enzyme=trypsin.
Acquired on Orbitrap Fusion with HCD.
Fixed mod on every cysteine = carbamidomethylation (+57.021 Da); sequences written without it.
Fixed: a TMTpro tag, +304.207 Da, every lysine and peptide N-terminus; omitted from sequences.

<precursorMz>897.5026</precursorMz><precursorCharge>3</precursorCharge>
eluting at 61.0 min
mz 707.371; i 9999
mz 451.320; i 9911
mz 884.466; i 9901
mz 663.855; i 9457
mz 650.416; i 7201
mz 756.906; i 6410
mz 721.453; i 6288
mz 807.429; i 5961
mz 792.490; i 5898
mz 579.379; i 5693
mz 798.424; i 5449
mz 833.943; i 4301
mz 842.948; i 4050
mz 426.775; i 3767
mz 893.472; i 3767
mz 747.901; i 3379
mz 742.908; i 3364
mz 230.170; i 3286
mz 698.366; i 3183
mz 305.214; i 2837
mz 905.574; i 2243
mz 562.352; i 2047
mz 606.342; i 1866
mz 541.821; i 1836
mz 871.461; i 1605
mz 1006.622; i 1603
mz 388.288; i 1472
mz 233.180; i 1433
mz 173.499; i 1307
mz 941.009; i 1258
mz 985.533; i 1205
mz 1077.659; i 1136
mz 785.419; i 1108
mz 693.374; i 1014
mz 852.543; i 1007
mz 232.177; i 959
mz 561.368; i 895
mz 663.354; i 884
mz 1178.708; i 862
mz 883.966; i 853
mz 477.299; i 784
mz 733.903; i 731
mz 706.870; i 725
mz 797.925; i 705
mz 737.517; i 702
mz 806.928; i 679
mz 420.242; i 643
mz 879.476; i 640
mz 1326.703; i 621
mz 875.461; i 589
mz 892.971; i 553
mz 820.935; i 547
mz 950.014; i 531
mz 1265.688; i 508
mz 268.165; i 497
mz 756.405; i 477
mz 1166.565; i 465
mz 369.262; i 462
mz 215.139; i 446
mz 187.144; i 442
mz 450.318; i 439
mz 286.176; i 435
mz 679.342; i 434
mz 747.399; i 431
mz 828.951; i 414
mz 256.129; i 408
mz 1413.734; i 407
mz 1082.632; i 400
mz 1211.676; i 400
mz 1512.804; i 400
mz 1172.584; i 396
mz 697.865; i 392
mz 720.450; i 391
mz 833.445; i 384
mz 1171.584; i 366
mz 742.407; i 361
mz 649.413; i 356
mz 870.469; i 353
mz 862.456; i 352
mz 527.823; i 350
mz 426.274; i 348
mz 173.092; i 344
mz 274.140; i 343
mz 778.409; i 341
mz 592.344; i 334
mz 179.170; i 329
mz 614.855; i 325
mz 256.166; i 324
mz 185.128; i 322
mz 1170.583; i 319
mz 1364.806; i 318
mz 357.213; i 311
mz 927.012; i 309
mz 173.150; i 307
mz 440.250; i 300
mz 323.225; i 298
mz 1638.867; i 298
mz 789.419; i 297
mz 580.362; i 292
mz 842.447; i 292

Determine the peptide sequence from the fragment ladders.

The neutral mass calculated from the precursor m/z 897.5026 and charge 3+ is 2689.486 Da.

y series, read from the C-terminus, starting from water plus a proton (19.018):
y1 451.320: +432.302 = K(+304.21)
y2 579.379: +128.059 = Q
y3 650.416: +71.037 = A
y4 721.453: +71.037 = A
y5 792.490: +71.037 = A
y6 905.574: +113.084 = L/I
y7 1006.622: +101.048 = T
y8 1077.659: +71.037 = A
y9 1178.708: +101.049 = T
y(n) 1364.806: +186.098 = tentatively W, or S + V, order unknown
Spacing between the final y ion and MH+: 1325.69 = an open gap

b series, read from the N-terminus, starting from a proton (1.007):
b1 737.517: +736.510 = K(+304.21) with the terminal +304.21
b2 852.543: +115.026 = D
b4 1082.632: +230.089 = tentatively E + T, or M + V, order unknown
b5 1211.676: +129.044 = E
b6 1326.703: +115.027 = D
b7 1413.734: +87.031 = S
b8 1512.804: +99.070 = V

From these steps alone: KD<gap 230.089>EDSVTATLAAAQK. Any L could be I.

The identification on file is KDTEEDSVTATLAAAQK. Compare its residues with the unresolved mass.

TE weighs 230.090, for the gap of 230.089.
Its calculated mass is 2689.496 Da, and the precursor gives 2689.486.

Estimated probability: 0.99
Peaks accounted for: 173.092 = internal TA, 185.128 = internal LA, 187.144 = internal TL-CO, 215.139 = internal TL, 256.129 = internal TAT-H2O, 256.166 = internal LAA, 268.165 = internal ATL-H2O, 274.140 = internal TAT, 286.176 = internal ATL, 305.214 = intact tag, 357.213 = internal ATLA, 369.262 = b(1) 2+, 426.775 = b(2) 2+, 451.320 = y(1), 477.299 = b(3) 2+, 541.821 = b(4) 2+, 561.368 = y(2)-H2O, 562.352 = y(2)-NH3, 579.379 = y(2), 606.342 = b(5) 2+, 650.416 = y(3), 663.855 = b(6) 2+, 698.366 = b(7)-H2O 2+, 707.371 = b(7) 2+, 721.453 = y(4), 737.517 = b(1), 747.901 = b(8)-H2O 2+, 756.906 = b(8) 2+, 792.490 = y(5), 798.424 = b(9)-H2O 2+, 807.429 = b(9) 2+, 833.943 = b(10)-H2O 2+, 842.948 = b(10) 2+, 852.543 = b(2), 884.466 = b(11)-H2O 2+, 893.472 = b(11) 2+, 905.574 = y(6), 941.009 = b(12)-H2O 2+, 950.014 = b(12) 2+, 985.533 = b(13) 2+, 1006.622 = y(7), 1077.659 = y(8), 1082.632 = b(4), 1178.708 = y(9), 1211.676 = b(5), 1326.703 = b(6), 1364.806 = y(11), 1413.734 = b(7), 1512.804 = b(8)